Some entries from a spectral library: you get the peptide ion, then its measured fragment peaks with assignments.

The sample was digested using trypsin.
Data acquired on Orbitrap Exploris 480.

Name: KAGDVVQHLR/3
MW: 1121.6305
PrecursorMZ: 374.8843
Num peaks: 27
120.082 75
123.044 95
124.119 100
129.102 153
142.084 78
175.119 162 y1
178.053 94
187.145 131
207.112 86
209.189 77
226.544 999
226.575 181
244.091 135
286.011 132
287.006 190
288.204 126 y2
289.001 82
316.093 76
356.072 376
357.068 283
358.068 491
359.066 230
425.260 164 y3
553.319 249 y4
652.385 138 y5
721.963 87
987.552 85
Match confidence: 99%

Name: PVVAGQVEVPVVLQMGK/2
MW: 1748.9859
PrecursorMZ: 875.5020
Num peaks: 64
129.103 65 y1-H2O
147.113 35 y1
164.593 35
169.134 660 a2
171.113 52 internal-VA
183.113 53
186.087 36 internal-GQ
197.107 70
197.129 999 b2
199.145 50 internal-VV
204.134 106 y2
213.159 35 internal-VL
226.553 554
228.135 34 internal-QV
245.162 75
257.125 105 internal-AGQ
268.166 44
296.197 596 b3
325.185 53
335.176 164 y3
339.240 61 a4
356.194 150 internal-VAGQ
367.235 208 b4
407.230 46
409.279 52 internal-PVVL
424.255 56 b5
441.281 84
446.208 121 y4-NH3
463.232 98 y4
464.245 45
490.280 37
507.292 49
513.268 44
524.311 82
535.288 62 b6-NH3
537.338 96 internal-PVVLQ
552.312 166 b6
576.321 170 y5
584.309 101
637.403 45
651.378 165 b7
652.370 40
668.368 45
675.384 153 y6
676.396 66
683.370 56 y13-H2O(2+)
780.423 117 b8
854.486 51 y8-NH3
871.508 705 y8
878.103 46
879.498 214 b9
970.571 165 y9
972.571 36
1099.621 290 y10
1174.693 42 b12
1198.686 196 y11
1214.555 43
1326.722 49 y12
1383.766 152 y13
1384.759 153 y13 13C
1390.629 39
1454.804 213 y14
1553.881 72 y15
1554.868 79
Match confidence: 99%

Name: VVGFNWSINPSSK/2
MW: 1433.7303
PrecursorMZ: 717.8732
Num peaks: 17
120.082 134 imm. F
169.469 111
171.149 439 a2
199.145 256 b2
226.532 279
226.563 999
256.164 160 b3
319.142 129 internal-GFN
416.389 102
418.229 191 y4
532.269 150 y5
732.381 208 y7
848.153 111
918.468 194 y8
1032.508 187 y9
1236.608 301 y11
1382.511 120
Match confidence: 99%

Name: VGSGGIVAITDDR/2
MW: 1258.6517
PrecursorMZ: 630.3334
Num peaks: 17
129.102 80 a2
146.056 77
157.096 99 b2
175.118 99 y1
178.054 73
226.553 999
267.957 87
268.959 634
269.958 185
290.146 134 y2
416.294 84
418.942 108
511.647 75
619.308 99 y5
690.343 163 y6
789.415 344 y7
853.997 80
Match confidence: 99%